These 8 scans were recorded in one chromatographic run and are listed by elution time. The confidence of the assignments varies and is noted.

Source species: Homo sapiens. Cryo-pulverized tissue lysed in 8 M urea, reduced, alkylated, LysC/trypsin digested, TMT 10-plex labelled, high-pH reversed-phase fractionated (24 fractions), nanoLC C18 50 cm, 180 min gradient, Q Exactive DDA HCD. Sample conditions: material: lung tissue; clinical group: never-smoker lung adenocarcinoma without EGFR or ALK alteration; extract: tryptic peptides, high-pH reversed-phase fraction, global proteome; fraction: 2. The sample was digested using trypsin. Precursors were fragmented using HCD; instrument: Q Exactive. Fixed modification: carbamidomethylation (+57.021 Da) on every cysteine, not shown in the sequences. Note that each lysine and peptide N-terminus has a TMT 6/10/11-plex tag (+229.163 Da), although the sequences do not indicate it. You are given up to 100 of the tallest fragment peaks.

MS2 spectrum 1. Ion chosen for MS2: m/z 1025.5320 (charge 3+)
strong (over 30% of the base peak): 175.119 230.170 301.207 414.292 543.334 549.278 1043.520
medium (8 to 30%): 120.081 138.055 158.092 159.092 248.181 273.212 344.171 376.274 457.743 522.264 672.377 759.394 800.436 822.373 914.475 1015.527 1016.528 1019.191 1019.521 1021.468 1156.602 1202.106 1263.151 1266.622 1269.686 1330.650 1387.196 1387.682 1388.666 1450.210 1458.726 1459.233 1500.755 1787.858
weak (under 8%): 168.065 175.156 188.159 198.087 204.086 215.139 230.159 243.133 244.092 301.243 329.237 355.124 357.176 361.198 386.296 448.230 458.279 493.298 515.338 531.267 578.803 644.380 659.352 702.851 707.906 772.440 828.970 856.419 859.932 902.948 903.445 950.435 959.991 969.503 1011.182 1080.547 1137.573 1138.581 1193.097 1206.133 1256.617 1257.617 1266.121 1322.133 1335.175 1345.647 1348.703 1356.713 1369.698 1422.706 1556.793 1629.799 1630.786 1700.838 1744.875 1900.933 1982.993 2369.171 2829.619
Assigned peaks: y1 +R = 175.119 | y2 +W = 361.198 | y3 +S = 448.230 | y4 +T = 549.278 | y7 +SAD = 822.373 | y8 +Q = 950.435 | y9 +A = 1021.468 | y13^2 = 702.851 | y14^2 +L = 759.394 | y17^2 +SAE = 902.948 | y20^2 +ELL = 1080.547 | y21^2 +N = 1137.573 | y23^2 +EQ = 1266.121 | y24^2 +E = 1330.650 | y25^2 +L = 1387.196 | b1 +A = 301.207 | b2 +L = 414.292 | b3 +E = 543.334 | b4 +E = 672.377 | b5 +Q = 800.436 | b6 +N = 914.475 | b7 +E = 1043.520 | b8 +L = 1156.602 | b9 +L = 1269.686 | b10 +S = 1356.713 | b12 +AE = 1556.793 | b22^2 = 1263.151 | y1-NH3 = 158.092 | y2-NH3 = 344.171 | y4-H2O = 531.267 | y13-NH3 = 1387.682 | y14-NH3 = 1500.755 | y15-NH3 = 1629.799 | y16-NH3 = 1700.838 | y17-NH3 = 1787.858 | y18-NH3 = 1900.933 | y22-NH3^2 = 1193.097 | y23-NH3^2 = 1257.617 | y24-NH3^2 = 1322.133 | b8-H2O = 1138.581 | a1 = 273.212 | a2 = 386.296 | a3 = 515.338 | a4 = 644.380 | a5 = 772.440 | a7 = 1015.527 | parent-H2O^3 = 1019.191 | parent-NH3^3 = 1019.521 | internal-LE-CO = 215.139 | internal-LE = 243.133 | internal-NE = 244.092 | internal-NEL = 357.176 | immonium W = 159.092 | tag ion = 230.170 | y17^2+i = 903.445 | a7+i = 1016.528 | y23^2+i = 1266.622
Peptide candidates:
1. ALEEQNELLSAELGGLRAQSADTSWR via the M+1 peak [99%]
Chemical formula: C128[13C]4H214N37[15N]O46 | Calculated monoisotopic mass: 3072.5679 Da | Source protein: Nestin (NES, P48681) | Protein's organism: Homo sapiens | Precursor neutral mass: 3073.574 Da (M+1 peak)

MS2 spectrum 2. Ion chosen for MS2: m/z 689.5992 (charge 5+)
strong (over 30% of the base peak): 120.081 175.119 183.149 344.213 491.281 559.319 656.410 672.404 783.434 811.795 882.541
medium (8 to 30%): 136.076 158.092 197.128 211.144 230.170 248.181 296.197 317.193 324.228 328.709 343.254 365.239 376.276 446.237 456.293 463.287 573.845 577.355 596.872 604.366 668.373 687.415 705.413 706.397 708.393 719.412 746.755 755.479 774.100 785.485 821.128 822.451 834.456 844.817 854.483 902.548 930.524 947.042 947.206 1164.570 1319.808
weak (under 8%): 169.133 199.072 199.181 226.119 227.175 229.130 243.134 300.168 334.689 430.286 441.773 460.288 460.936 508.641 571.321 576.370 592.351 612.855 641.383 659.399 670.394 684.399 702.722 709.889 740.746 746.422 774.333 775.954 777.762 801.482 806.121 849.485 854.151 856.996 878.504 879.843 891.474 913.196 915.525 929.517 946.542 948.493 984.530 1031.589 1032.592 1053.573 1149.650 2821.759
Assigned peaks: y1 +R = 175.119 | y3 +AA = 317.193 | y4 +E = 446.237 | y5 +I = 559.319 | y6 +L = 672.404 | y7 +I = 785.485 | y8 +P = 882.541 | y8^2 = 441.773 | y12 = 1319.808 | y17^2 = 946.542 | y19^2 +GI = 1031.589 | y25^3 = 913.196 | b1 +N = 344.213 | b2 +F = 491.281 | b3 +L = 604.366 | b4 +T = 705.413 | b8^2 = 573.845 | b10^3 +PH = 460.936 | b11^2 +G = 719.412 | b12^2 +I = 775.954 | b13^2 +F = 849.485 | b17^3 = 708.393 | b18^3 +P = 740.746 | b19^3 +Q = 783.434 | b20^3 +L = 821.128 | b21^3 +V = 854.151 | y1-NH3 = 158.092 | y2-NH3 = 229.130 | y3-NH3 = 300.168 | b17-NH3^2 = 1053.573 | a2 = 463.287 | a3 = 576.370 | internal-VP-CO = 169.133 | internal-PI-CO = 183.149 | internal-VP = 197.128 | internal-IL-CO = 199.181 | internal-PI = 211.144 | internal-PQ = 226.119 | internal-IL = 227.175 | internal-IE = 243.134 | internal-PIL = 324.228 | immonium F = 120.081 | tag ion = 230.170 | b21^3+i = 854.483 | y17^2+i = 947.042
Peptide candidates:
1. NFLTTAIRPHGIFGPRDPQLVPILIEAAR via the M+2 peak [99%]
Chemical formula: C156[13C]4H258N43[15N]O40 | Calculated monoisotopic mass: 3440.9612 Da | Source protein: Sterol-4-alpha-carboxylate 3-dehydrogenase, decarboxylating (NSDHL, Q15738) | Protein's organism: Homo sapiens | Precursor neutral mass: 3442.960 Da (M+2 peak)

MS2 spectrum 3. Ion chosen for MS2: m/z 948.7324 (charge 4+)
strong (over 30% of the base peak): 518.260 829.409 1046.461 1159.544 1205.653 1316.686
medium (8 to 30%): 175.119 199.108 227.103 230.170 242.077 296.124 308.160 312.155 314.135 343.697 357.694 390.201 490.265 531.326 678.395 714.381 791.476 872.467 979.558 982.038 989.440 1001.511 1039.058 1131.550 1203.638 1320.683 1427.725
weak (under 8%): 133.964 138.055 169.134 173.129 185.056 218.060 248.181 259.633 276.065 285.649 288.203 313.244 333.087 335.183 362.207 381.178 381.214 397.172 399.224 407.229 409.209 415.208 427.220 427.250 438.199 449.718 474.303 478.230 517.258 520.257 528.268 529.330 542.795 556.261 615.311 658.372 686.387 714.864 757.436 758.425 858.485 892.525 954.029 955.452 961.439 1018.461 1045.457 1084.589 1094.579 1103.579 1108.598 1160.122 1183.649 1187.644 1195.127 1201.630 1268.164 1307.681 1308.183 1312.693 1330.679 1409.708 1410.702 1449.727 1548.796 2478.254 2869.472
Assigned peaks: y1 +R = 175.119 | y2 +I = 288.203 | y4 +SV = 474.303 | y5 +G = 531.326 | y6 +F = 678.395 | y7 +L = 791.476 | y8 +T = 892.525 | y9 +S = 979.558 | y10 +E = 1108.598 | y11 +P = 1205.653 | y12 +D = 1320.683 | y13 +E = 1449.727 | y14 +V = 1548.796 | y16^2 +GK = 982.038 | y17^2 +N = 1039.058 | y18^2 +E = 1103.579 | y19^2 +I = 1160.122 | y20^2 +S = 1203.638 | y21^2 +E = 1268.164 | y22^2 +P = 1316.686 | b1 +C = 390.201 | b2 +Q = 518.260 | b3 +P = 615.311 | b4 +V = 714.381 | b5 +D = 829.409 | b6 +C = 989.440 | b7 +G = 1046.461 | b8 +I = 1159.544 | y11-H2O = 1187.644 | y18-H2O^2 = 1094.579 | y20-NH3^2 = 1195.127 | y22-H2O^2 = 1307.681 | y22-NH3^2 = 1308.183 | a1 = 362.207 | a2 = 490.265 | a4 = 686.387 | a6 = 961.439 | a7 = 1018.461 | a8 = 1131.550 | internal-PE-CO = 199.108 | internal-CG = 218.060 | internal-PE = 227.103 | internal-DC = 276.065 | internal-PES-H2O = 296.124 | internal-PVD = 312.155 | internal-PES = 314.135 | internal-DCG = 333.087 | internal-IPES = 427.220 | internal-PESTL = 528.268 | internal-NGK = 529.330 | internal-PESIE = 556.261 | internal-ENGK = 658.372 | tag ion = 230.170
Peptide candidates:
1. CQPVDCGIPESIENGKVEDPESTLFGSVIR via the M+1 peak [99%]
Chemical formula: C157[13C]8H266N40[15N]2O55S2 | Calculated monoisotopic mass: 3789.8959 Da | Source protein: Complement C1s subcomponent (C1S, P09871) | Protein's organism: Homo sapiens | Precursor neutral mass: 3790.900 Da (M+1 peak)

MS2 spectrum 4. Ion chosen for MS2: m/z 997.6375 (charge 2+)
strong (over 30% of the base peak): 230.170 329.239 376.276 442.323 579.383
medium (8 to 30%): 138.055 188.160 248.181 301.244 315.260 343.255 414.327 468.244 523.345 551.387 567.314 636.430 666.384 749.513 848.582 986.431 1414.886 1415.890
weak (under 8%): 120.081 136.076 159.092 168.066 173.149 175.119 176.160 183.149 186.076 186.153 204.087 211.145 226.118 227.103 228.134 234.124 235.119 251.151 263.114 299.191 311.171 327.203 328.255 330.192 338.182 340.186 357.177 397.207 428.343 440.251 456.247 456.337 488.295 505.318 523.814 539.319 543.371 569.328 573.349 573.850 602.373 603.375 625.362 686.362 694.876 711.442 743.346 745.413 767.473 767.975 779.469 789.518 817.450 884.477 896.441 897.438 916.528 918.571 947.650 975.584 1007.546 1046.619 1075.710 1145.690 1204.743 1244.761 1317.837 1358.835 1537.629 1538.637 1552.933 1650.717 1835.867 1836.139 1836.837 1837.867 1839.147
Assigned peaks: y1 +K = 376.276 | y2 +F = 523.345 | y3 +I = 636.430 | y4 +I = 749.513 | y5 +V = 848.582 | y6 +V = 947.650 | y8 +GA = 1075.710 | y9 +E = 1204.743 | y10 +L = 1317.837 | y11 +P = 1414.886 | b1 +V = 329.239 | b2 +L = 442.323 | b3 +H = 579.383 | b5 +PL = 789.518 | b7 +EG = 975.584 | b7^2 = 488.295 | b8 +A = 1046.619 | b8^2 = 523.814 | b9 +V = 1145.690 | b9^2 = 573.349 | b10 +V = 1244.761 | y12-H2O^2 = 767.473 | a1 = 301.244 | a2 = 414.327 | a3 = 551.387 | internal-PL-CO = 183.149 | internal-PL = 211.145 | internal-GAV = 228.134 | internal-HP = 235.119 | internal-LH = 251.151 | internal-GAVV = 327.203 | internal-PLE = 340.186 | internal-EGAV = 357.177 | internal-PLEG = 397.207 | internal-PLEGA = 468.244 | internal-PLEGAV = 567.314 | immonium F = 120.081 | tag ion = 230.170 | b9^2+i = 573.850 | y12-H2O^2+i = 767.975 | y11+i = 1415.890
Peptide candidates:
1. VLHPLEGAVVIIFK via the M+1 peak [99%]
Chemical formula: C91[13C]8H163N19[15N]2O21 | Calculated monoisotopic mass: 1992.2541 Da | Source protein: CD166 antigen (ALCAM, Q13740) | Protein's organism: Homo sapiens | Precursor neutral mass: 1993.260 Da (M+1 peak)

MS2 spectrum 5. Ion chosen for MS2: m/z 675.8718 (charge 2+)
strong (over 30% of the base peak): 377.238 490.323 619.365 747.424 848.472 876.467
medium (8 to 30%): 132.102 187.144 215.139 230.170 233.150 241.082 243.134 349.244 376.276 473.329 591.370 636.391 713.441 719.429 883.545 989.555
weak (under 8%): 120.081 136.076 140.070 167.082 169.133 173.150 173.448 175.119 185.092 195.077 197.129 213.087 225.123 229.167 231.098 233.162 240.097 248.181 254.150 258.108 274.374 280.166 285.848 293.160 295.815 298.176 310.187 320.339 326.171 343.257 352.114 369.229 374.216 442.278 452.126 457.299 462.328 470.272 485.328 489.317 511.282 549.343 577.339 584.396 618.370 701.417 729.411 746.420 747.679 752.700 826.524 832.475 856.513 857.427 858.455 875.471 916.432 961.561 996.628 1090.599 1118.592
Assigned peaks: y1 +I = 132.102 | y2 +T = 233.150 | b1 +F = 377.238 | b2 +L = 490.323 | b3 +E = 619.365 | b4 +Q = 747.424 | b5 +E = 876.467 | b6 +L = 989.555 | b7 +E = 1118.592 | y2-H2O = 215.139 | b4-H2O = 729.411 | b5-H2O = 858.455 | a1 = 349.244 | a2 = 462.328 | a3 = 591.370 | a4 = 719.429 | a5 = 848.472 | a6 = 961.561 | a7 = 1090.599 | internal-ET-H2O = 213.087 | internal-LE-H2O = 225.123 | internal-ET = 231.098 | internal-EQ-H2O = 240.097 | internal-LE = 243.134 | internal-EQ = 258.108 | immonium F = 120.081 | tag ion = 230.170
Peptide candidates:
1. FLEQELETI [99%]
Chemical formula: C59[13C]4H100N11[15N]O20 | Calculated monoisotopic mass: 1349.7281 Da | Precursor mass error: +0.7 ppm | Source protein: Phospholipid transfer protein (PLTP, P55058) | Protein's organism: Homo sapiens | Precursor neutral mass: 1349.729 Da

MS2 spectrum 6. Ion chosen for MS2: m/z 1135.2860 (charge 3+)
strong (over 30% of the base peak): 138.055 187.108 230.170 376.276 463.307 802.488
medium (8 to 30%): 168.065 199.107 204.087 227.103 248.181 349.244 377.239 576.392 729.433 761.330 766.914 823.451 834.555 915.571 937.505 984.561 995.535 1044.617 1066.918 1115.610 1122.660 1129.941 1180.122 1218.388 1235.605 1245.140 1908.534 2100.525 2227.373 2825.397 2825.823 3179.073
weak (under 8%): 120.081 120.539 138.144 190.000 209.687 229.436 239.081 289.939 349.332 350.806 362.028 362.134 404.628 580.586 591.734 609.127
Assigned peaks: y1 +K = 376.276 | y2 +S = 463.307 | y3 +I = 576.392 | y5 +PE = 802.488 | y6 +L = 915.571 | y7 +E = 1044.617 | b1 +F = 377.239 | b11^2 = 766.914 | b12^2 +I = 823.451 | b14^2 +LD = 937.505 | b17^2 +N(deam)LQ = 1115.610 | b18^2 +E = 1180.122 | a1 = 349.244 | internal-VS = 187.108 | internal-PE-CO = 199.107 | internal-PE = 227.103 | immonium F = 120.081 | tag ion = 230.170
Peptide candidates:
1. FVSEEIEREAIILDN(deam)LQEELPEISK via the M+1 peak [60%]
2. FVSEEIEREAIILDNLQ(deam)EELPEISK via the M+1 peak [15%]
3. FVSEEIEREAIILDNLQEELPEISK via the M+2 peak [10%]
Either deamidation, or the instrument picked a heavier isotope.
Source protein: Nesprin-2 (SYNE2, Q8WXH0) | Protein's organism: Homo sapiens | Precursor neutral mass: 3402.836 Da (M+1 peak)

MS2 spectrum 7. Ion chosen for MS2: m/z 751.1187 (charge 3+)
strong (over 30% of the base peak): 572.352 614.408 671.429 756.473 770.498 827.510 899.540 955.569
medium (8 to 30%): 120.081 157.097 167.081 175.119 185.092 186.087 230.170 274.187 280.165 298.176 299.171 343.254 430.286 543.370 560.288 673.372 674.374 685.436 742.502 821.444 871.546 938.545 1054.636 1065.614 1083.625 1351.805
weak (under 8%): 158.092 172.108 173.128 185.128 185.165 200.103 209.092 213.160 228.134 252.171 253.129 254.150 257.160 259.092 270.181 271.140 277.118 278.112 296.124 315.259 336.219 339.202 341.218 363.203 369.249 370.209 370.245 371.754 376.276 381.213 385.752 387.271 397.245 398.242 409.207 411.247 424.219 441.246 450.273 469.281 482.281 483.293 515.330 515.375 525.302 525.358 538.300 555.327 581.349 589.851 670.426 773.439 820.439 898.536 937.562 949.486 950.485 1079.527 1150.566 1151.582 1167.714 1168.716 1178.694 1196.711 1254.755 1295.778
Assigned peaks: y1 +R = 175.119 | y2 +V = 274.187 | y3 +L = 387.271 | y4 +Q = 515.330 | y5 +G = 572.352 | y6 +L = 685.436 | y7 +A = 756.473 | y8 +A = 827.510 | y9 +Q = 955.569 | y10 +V = 1054.636 | y11 +L = 1167.714 | y12 +S = 1254.755 | y13 +P = 1351.805 | b1 +I = 343.254 | b2 +S = 430.286 | b3 +L = 543.370 | b4 +A = 614.408 | b5 +G = 671.429 | b6 +V = 770.498 | b7 +E = 899.540 | b9 +PS = 1083.625 | b10 +L = 1196.711 | b11 +V = 1295.778 | y1-NH3 = 158.092 | y2-NH3 = 257.160 | y3-NH3 = 370.245 | y5-NH3 = 555.327 | y9-NH3 = 938.545 | b3-H2O = 525.358 | b9-H2O = 1065.614 | b10-H2O = 1178.694 | a1 = 315.259 | a3 = 515.375 | a6 = 742.502 | a7 = 871.546 | a10 = 1168.716 | internal-GV = 157.097 | internal-PS-H2O = 167.081 | internal-QA-CO = 172.108 | internal-PS = 185.092 | internal-LA = 185.128 | internal-LV-CO = 185.165 | internal-GQ = 186.087 | internal-QA = 200.103 | internal-LV = 213.160 | internal-VQ = 228.134 | internal-QAA = 271.140 | internal-PSL-H2O = 280.165 | internal-PSL = 298.176 | internal-VQA = 299.171 | internal-LVQ = 341.218 | internal-VQAA = 370.209 | internal-PSLV = 397.245 | internal-GQLV = 398.242 | internal-PSLVQ = 525.302 | tag ion = 230.170
Peptide candidates:
1. ISLAGVEPSLVQAALGQLVR via the M+1 peak [99%]
Chemical formula: C98[13C]4H177N26[15N]O29 | Calculated monoisotopic mass: 2249.3310 Da | Source protein: Papilin (PAPLN, O95428) | Protein's organism: Homo sapiens | Precursor neutral mass: 2250.334 Da (M+1 peak)

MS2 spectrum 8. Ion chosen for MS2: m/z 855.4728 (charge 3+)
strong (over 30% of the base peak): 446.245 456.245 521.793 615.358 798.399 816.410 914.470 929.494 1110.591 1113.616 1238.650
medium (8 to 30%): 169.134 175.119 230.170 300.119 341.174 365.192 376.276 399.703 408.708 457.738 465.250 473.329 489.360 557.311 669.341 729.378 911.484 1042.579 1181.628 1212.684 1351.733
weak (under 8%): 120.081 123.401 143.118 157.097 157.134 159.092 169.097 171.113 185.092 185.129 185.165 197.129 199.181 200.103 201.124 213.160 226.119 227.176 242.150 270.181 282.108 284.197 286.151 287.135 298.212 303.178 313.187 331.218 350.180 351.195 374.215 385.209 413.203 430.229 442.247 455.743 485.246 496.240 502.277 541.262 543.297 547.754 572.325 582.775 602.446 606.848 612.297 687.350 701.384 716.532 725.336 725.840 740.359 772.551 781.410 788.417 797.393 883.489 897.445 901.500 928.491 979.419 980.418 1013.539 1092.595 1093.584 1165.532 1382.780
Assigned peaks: y1 +R = 175.119 | y2 +Q = 303.178 | y3 +A = 374.215 | y4 +Q = 502.277 | y5 +L = 615.358 | y8 +PSD = 914.470 | y8^2 = 457.738 | y9 +V = 1013.539 | y10 +P = 1110.591 | y11 +A = 1181.628 | y12 +G = 1238.650 | y13 +L = 1351.733 | b1 +T = 331.218 | b2 +D = 446.245 | b3 +P = 543.297 | b4 +W = 729.378 | b5 +S = 816.410 | b6 +L = 929.494 | b7 +L = 1042.579 | b8 +A = 1113.616 | b9 +V = 1212.684 | b11 +LG = 1382.780 | y2-NH3 = 286.151 | y4-NH3 = 485.246 | y8-NH3 = 897.445 | b5-H2O = 798.399 | b6-H2O = 911.484 | a4 = 701.384 | a5 = 788.417 | a6 = 901.500 | internal-AV-CO = 143.118 | internal-PS-CO = 157.097 | internal-LA-CO = 157.134 | internal-AP = 169.097 | internal-PV-CO = 169.134 | internal-AV = 171.113 | internal-PS = 185.092 | internal-LA = 185.129 | internal-VL-CO = 185.165 | internal-PV = 197.129 | internal-LL-CO = 199.181 | internal-QA = 200.103 | internal-SL = 201.124 | internal-VL = 213.160 | internal-GAP = 226.119 | internal-LL = 227.176 | internal-LQ = 242.150 | internal-VLG = 270.181 | internal-PSD-H2O = 282.108 | internal-LAV = 284.197 | internal-LLA = 298.212 | internal-PSD = 300.119 | internal-LQA = 313.187 | internal-PSDL = 413.203 | internal-PVPSD = 496.240 | internal-PSDLQ = 541.262 | internal-PSDLQA = 612.297 | immonium W = 159.092 | tag ion = 230.170
Peptide candidates:
1. TDPWSLLAVLGAPVPSDLQAQR via the M+1 peak [99%]
Chemical formula: C113[13C]4H188N29[15N]O34 | Calculated monoisotopic mass: 2562.4009 Da | Source protein: Superkiller complex protein 2 (SKIC2, Q15477) | Protein's organism: Homo sapiens | Precursor neutral mass: 2563.397 Da (M+1 peak)